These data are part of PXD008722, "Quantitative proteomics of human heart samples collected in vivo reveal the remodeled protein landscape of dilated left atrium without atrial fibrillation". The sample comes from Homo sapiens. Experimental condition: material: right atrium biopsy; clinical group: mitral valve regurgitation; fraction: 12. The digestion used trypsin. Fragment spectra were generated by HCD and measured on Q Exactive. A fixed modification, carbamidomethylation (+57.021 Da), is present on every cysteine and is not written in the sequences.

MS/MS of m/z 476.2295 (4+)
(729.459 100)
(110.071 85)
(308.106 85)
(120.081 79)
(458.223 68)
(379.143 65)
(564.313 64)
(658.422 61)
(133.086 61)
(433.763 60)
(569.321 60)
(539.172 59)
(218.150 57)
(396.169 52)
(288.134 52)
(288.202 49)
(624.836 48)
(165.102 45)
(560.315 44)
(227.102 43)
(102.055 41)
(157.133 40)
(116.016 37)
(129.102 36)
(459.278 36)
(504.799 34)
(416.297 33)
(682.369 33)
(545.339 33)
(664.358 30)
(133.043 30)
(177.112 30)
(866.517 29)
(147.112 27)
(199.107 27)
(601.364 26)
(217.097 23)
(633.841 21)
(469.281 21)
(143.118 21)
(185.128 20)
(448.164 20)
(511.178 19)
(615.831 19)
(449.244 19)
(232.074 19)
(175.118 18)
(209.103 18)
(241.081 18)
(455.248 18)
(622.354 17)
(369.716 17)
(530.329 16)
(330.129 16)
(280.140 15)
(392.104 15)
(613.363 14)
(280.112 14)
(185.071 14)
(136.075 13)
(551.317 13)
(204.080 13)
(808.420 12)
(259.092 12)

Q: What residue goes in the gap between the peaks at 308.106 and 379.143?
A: The spacing comes out at 71.037. That corresponds to alanine (A), residue mass 71.037.

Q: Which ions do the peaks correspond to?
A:
- y1, 147.112
- y3, 416.297
- y4, 545.339
- y5, 658.422
- y6, 729.459
- y7, 866.517
- y7^2, 433.763
- y8^2, 469.281
- y9^2, 504.799
- y10^2, 569.321
- y11^2, 633.841
- y12^2, 682.369
- y12^3, 455.248
- b2, 308.106
- b3, 379.143
- b4, 539.172
- y1-18, 129.102
- y10-18^2, 560.315
- y11-18^2, 624.836
- a2, 280.112
- a4, 511.178
- AL-28 internal, 157.133
- AL internal, 185.128
- PE-28 internal, 199.107
- CA-28 internal, 204.080
- AH internal, 209.103
- PE internal, 227.102
- CA internal, 232.074
- EE-18 internal, 241.081
- EE internal, 259.092
- AAH internal, 280.140
- EEA internal, 330.129
- CAC internal, 392.104
- imm(E), 102.055
- imm(H), 110.071
- imm(F), 120.081
- imm(C(cam)), 133.043

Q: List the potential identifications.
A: FCACPEEAAHALELRK, very high, 99%

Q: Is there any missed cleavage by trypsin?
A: The missed-cleavage count is 1, with no cut after R15.

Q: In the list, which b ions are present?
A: b2, b3 and b4.